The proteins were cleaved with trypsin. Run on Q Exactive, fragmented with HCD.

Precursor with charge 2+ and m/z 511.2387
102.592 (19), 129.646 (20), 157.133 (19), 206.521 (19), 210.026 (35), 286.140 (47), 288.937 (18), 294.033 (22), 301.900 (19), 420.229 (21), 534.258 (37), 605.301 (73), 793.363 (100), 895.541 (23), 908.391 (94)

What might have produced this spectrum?
IDGMANSASR
Estimated confidence: 0.99

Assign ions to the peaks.
534.258 y5, 605.301 y6, 793.363 y8, 908.391 y9, 286.140 b3

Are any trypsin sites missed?
Zero missed sites.

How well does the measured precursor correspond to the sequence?
theoretical_mz=511.2402; error=-2.9 ppm.

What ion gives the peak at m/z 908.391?
The peak at m/z 908.391 is assigned to y9, which represents the last 9 residues (DGMANSASR), charge 1+.